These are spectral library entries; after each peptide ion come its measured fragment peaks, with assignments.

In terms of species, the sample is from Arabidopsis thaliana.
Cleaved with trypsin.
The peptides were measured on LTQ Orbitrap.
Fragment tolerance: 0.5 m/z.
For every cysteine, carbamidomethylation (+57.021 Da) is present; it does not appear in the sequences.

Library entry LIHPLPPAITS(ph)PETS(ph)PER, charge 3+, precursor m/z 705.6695
[364.4, 135]
[401.3, 216] [y3]
[439.3, 226]
[448.4, 1042] [y7^2+]
[462.2, 119]
[482.8, 145]
[511.5, 188]
[524.4, 458]
[527.3, 257] [b10^2+]
[533.2, 291] [y9-H3PO4^2+]
[533.9, 185]
[552.9, 413]
[562.0, 180]
[568.2, 312] [y4]
[573.1, 129]
[574.4, 221] [b5]
[582.2, 992] [y9^2+]
[582.9, 362]
[624.4, 110]
[629.9, 191]
[634.5, 269]
[638.7, 432] [y10^2+]
[639.4, 255]
[640.6, 113]
[647.2, 106]
[656.2, 162]
[657.1, 206]
[658.4, 645]
[661.2, 996]
[665.1, 106]
[667.3, 10000]
[668.5, 181]
[669.4, 246] [y5]
[670.4, 114] [y5 13C]
[671.8, 114]
[673.2, 1565] [precursor-H3PO4^3+]
[681.6, 168]
[683.7, 135]
[684.7, 100]
[688.6, 127]
[692.8, 101]
[693.7, 173]
[771.4, 414] [y13^2+]
[774.5, 293] [b14^2+]
[800.1, 143]
[809.2, 186]
[818.4, 113]
[839.3, 472]
[840.5, 211]
[868.1, 109]
[876.4, 114]
[895.3, 624] [y7]
[896.4, 186] [y7 13C]
[952.5, 695]
[953.7, 241]
[971.0, 164]
[1062.2, 276] [y8]
[1122.4, 214]
[1123.5, 176]
[1163.4, 247] [y9]
[1220.6, 142]
Estimated confidence: 0.95